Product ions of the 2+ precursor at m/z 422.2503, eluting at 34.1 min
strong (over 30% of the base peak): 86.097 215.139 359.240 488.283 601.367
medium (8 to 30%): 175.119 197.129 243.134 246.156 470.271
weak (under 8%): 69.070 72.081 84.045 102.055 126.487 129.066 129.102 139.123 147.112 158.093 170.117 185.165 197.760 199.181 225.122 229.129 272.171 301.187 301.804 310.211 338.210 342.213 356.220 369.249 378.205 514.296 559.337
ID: ELLELAR
Conf.: possible, 45%
Other contenders: ELLLEAR - unlikely, 30%
Measured neutral mass: 842.486 Da
What each peak is under the best match: [(175.12, "y(1)"), (246.16, "y(2)"), (359.24, "y(3)"), (488.28, "y(4)"), (601.37, "y(5)"), (301.19, "y(5)^2"), (243.13, "b(2)"), (356.22, "b(3)"), (158.09, "y(1)-NH3"), (229.13, "y(2)-NH3"), (342.21, "y(3)-NH3"), (470.27, "y(4)-H2O"), (225.12, "b(2)-H2O"), (338.21, "b(3)-H2O"), (102.06, "a(1)"), (215.14, "a(2)"), (84.05, "imm E-H2O"), (86.10, "imm L/I")]

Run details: The analysed material came from Sordaria macrospora. Sample details: strain: R19027 (wild type); genotype: wild type; genome: PRJNA391581; material: mycelium; time: 7 days; medium: BMM liquid medium; method: trypsin digestion, pH 8. The protein sample was treated with trypsin for digestion.